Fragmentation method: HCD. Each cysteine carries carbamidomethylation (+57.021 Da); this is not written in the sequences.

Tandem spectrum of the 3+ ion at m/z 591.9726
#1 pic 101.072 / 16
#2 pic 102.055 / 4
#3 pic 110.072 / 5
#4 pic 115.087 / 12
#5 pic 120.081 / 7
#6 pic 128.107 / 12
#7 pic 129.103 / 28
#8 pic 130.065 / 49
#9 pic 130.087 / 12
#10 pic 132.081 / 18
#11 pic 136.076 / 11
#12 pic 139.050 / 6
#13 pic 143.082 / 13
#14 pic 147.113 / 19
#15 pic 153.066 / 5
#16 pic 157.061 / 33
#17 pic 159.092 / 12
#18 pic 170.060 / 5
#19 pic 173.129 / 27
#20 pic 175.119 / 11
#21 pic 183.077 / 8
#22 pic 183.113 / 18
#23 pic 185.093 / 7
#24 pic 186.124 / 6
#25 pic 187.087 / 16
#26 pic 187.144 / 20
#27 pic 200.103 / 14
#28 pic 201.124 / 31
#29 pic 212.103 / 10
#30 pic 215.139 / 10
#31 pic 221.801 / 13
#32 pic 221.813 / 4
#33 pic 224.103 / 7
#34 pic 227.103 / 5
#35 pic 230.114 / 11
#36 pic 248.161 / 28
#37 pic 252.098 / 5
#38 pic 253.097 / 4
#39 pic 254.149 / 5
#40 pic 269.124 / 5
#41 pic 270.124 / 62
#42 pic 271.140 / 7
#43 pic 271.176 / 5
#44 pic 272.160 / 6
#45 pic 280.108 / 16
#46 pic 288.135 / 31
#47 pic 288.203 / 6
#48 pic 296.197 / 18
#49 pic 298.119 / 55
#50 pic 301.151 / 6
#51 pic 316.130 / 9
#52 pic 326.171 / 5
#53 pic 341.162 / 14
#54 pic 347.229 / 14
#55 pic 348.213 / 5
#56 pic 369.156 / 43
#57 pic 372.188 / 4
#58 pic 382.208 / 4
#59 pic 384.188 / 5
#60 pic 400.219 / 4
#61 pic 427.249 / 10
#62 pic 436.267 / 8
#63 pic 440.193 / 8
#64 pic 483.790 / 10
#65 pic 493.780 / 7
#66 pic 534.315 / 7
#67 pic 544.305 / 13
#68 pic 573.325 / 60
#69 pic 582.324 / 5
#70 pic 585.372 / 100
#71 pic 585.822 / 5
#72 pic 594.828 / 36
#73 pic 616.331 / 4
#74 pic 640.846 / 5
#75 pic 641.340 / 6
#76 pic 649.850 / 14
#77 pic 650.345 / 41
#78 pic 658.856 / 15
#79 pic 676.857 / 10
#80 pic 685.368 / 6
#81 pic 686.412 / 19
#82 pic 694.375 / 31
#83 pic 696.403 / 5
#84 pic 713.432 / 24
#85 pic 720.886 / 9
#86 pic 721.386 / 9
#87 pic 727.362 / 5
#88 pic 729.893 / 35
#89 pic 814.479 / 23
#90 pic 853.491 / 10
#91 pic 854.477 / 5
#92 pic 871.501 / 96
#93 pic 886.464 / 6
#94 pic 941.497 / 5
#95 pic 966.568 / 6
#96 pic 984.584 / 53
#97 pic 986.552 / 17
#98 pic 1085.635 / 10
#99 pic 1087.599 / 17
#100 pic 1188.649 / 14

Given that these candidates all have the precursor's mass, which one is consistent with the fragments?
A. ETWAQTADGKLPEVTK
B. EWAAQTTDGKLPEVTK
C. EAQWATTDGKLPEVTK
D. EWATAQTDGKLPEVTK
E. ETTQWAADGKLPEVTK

EWAAQTTDGKLPEVTK (B).

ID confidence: almost certain
Ion assignments:
y5 573.325
b2-H2O 298.119
b3-H2O 369.156
y12-NH3++ 650.345
y11++ 594.828
y14++ 729.893
y13++ 694.375
a2 288.135
y2 248.161
y1-H2O 129.103
y6 686.412
y1 147.113
y9 986.552
y10 1087.599
imm Q 101.072
y12++ 658.856
y11 1188.649
y12-H2O++ 649.850
y3 347.229
y10++ 544.305
y1-NH3 130.087
imm W 159.092
b2 316.130
y14-NH3++ 721.386
y14-H2O++ 720.886
b4-H2O 440.193
y8++ 436.267
y9++ 493.780
int. AAQ 271.140
int. AQT 301.151
y13-H2O++ 685.368
int. PEV 326.171
y11-H2O++ 585.822
a1 102.055
int. AAQT 372.188